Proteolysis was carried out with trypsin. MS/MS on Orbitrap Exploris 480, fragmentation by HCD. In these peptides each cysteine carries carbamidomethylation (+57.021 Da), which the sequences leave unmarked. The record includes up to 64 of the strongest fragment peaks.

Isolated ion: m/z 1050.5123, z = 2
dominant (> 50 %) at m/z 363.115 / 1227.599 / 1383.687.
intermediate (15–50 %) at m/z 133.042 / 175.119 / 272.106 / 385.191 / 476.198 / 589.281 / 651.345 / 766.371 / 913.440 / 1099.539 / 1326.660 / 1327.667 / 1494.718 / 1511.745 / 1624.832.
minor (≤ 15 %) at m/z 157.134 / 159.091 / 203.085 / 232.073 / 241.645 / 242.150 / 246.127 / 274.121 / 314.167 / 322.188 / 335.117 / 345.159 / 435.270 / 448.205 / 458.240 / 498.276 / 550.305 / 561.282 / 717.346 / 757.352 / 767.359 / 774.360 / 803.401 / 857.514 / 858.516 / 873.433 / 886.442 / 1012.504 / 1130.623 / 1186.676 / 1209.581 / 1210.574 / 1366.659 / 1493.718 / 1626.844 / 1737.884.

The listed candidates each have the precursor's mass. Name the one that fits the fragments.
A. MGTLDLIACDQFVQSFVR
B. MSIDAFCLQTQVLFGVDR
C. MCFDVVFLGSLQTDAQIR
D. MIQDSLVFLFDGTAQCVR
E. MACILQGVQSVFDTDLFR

MACILQGVQSVFDTDLFR, listed as E.

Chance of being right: 99%
Peak annotations: 175.119 = y1+, 322.188 = y2+, 435.270 = y3+, 651.345 = y5+, 766.371 = y6+, 913.440 = y7+, 1012.504 = y8+, 1099.539 = y9+, 1227.599 = y10+, 1326.660 = y11+, 1383.687 = y12+, 1511.745 = y13+, 1624.832 = y14+, 203.085 = b2+, 363.115 = b3+, 476.198 = b4+, 589.281 = b5+, 717.346 = b6+, 774.360 = b7+, 873.433 = b8+, 1209.581 = y10-H2O+, 1210.574 = y10-NH3+, 1366.659 = y12-NH3+, 1494.718 = y13-NH3+, 335.117 = a3+, 448.205 = a4+, 232.073 = AC internal, 242.150 = LQ internal, 246.127 = CI-CO internal, 274.121 = CI internal, 345.159 = ACI internal, 458.240 = ACIL internal, 133.042 = imm(C(cam)), 1327.667 = y11+ M+1